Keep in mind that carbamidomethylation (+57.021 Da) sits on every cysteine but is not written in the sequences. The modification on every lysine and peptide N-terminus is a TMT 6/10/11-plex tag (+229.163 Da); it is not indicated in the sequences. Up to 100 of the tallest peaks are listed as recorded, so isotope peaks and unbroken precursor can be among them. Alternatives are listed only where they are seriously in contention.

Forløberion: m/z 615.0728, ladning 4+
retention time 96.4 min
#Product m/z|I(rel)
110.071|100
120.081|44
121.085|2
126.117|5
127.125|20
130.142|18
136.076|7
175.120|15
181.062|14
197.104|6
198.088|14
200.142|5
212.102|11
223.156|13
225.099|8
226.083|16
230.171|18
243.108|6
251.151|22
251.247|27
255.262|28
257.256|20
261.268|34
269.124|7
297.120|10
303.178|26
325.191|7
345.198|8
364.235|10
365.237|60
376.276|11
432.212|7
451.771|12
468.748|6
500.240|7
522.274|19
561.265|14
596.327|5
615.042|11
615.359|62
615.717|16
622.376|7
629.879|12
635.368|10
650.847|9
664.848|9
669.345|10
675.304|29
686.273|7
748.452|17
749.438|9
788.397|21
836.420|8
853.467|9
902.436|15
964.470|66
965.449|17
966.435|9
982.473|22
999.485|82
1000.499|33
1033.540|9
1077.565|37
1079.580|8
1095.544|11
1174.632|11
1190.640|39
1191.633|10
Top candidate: QNAFYEILHLPNLNEEQR
Est. probability: 99%
Not ruled out: none
Modified residues: only the fixed ones | Monoisotopic mass: 2456.2651 Da | Matched intensity: 55% | Bond coverage: 9 of 17 | From protein: Immunoglobulin G-binding protein A (spa, P38507) | Residues: 221-238 | Species: Staphylococcus aureus | Measured neutral mass: 2456.262 Da | Specificity: one end was not made by the enzyme | Residues whose order the peaks leave open: Q1-E6, I7-L10
Marked peaks:
- 110.07: imm H
- 120.08: imm F
- 121.09: imm F 13C
- 126.12: reporter
- 127.13: reporter
- 130.14: reporter
- 136.08: imm Y
- 175.12: y1
- 212.10: int(PN)
- 223.16: int(LH-CO)
- 230.17: cleaved tag
- 251.15: int(LH)
- 303.18: y2
- 364.24: int(ILH)
- 432.21: y3
- 500.24: y8^2
- 561.27: y4
- 664.85: b9-NH3^2
- 675.30: y5
- 788.40: y6
- 836.42: b5-NH3
- 902.44: y7
- 964.47: b6-H2O
- 965.45: b6-NH3
- 982.47: b6
- 999.49: y8
- 1077.57: b7-H2O
- 1095.54: y9-NH3
- 1190.64: b8-H2O
- 1191.63: b8-H2O 13C

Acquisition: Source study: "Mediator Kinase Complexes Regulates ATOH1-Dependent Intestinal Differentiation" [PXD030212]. The biological source of the sample is Mus musculus. The study asks how the Mediator kinases CDK8 and CDK19 control intestinal secretory cell differentiation. Mouse small intestinal organoids lacking both kinases were compared with wild-type organoids by phospho-proteomics, and Mediator and SWI/SNF interactors were identified by immunoprecipitation (MED1, MED12, ARID1A, IgG controls). The one deposited run is a TMT-multiplexed mix of conditions. For digestion, trypsin was used. Instrument = Orbitrap Exploris 480.